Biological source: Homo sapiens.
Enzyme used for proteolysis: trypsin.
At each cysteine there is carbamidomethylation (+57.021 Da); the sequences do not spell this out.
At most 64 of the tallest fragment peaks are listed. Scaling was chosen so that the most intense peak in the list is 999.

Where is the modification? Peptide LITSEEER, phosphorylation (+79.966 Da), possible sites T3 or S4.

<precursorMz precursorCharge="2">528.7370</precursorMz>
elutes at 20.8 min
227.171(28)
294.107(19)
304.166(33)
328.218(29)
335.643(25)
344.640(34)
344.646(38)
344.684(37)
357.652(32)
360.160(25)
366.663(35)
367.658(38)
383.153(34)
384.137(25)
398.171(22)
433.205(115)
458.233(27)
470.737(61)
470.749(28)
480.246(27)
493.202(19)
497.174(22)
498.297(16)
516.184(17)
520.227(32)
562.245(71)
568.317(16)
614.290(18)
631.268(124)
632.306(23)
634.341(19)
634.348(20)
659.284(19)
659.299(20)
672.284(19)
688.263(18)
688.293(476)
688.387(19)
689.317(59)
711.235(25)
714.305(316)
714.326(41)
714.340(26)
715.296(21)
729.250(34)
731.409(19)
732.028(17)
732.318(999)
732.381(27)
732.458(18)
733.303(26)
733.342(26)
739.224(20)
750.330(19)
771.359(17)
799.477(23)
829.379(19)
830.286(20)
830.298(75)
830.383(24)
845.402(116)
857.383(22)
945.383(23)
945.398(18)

The residue carrying it is S4: LITS[Phospho]EEER. S4 fits b3 at 328.218 and y5 at 729.250; the alternative, T3, fails to.

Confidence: 99%
Matched peaks: {"304.166": "y2 +ER", "433.205": "y3 +E", "562.245": "y4 +E", "729.250": "y5 +S[Phospho]", "830.298": "y6 +T", "328.218": "b3 +LIT", "631.268": "y5-H3PO4", "711.235": "y5-H2O", "732.318": "y6-H3PO4", "366.663": "y6-H3PO4²⁺", "845.402": "y7-H3PO4", "520.227": "precursor-NH3²⁺"}